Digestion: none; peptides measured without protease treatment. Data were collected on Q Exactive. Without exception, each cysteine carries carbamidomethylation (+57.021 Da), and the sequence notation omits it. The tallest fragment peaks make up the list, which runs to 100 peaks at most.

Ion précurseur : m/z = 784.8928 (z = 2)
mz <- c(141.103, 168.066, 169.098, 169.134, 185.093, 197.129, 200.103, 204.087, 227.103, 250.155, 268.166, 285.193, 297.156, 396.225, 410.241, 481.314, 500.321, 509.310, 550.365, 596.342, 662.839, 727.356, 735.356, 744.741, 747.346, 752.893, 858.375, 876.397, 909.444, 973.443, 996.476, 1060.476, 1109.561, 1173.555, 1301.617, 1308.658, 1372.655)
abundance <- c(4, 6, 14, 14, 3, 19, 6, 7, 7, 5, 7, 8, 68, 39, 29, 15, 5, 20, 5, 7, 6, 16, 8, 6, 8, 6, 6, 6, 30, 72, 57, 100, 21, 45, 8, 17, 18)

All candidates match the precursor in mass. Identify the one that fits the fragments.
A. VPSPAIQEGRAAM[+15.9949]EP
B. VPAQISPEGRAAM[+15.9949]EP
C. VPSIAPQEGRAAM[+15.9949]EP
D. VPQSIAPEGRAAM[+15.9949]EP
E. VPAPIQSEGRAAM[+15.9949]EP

It is B, VPAQISPEGRAAM[+15.9949]EP. Number of matched b and y ions: 7 for A, 15 for B, 7 for C, 9 for D and 9 for E.

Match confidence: 0.99
Explained peaks:
141.103 PA-CO internal
169.098 PA internal
169.134 a2
185.093 SP internal
197.129 b2
200.103 AQ internal
227.103 y2-H2O
250.155 b3-H2O
268.166 b3
297.156 PAQ internal
396.225 b4
410.241 PAQI internal
481.314 a5
509.310 b5
596.342 b6
662.839 b13++
727.356 b14++
735.356 y14++
747.346 y7
752.893 p-CH4SO++
858.375 y8-H2O
876.397 y8
909.444 y9-CH4SO
973.443 y9
996.476 y10-CH4SO
1060.476 y10
1109.561 y11-CH4SO
1173.555 y11
1301.617 y12
1308.658 y13-CH4SO
1372.655 y13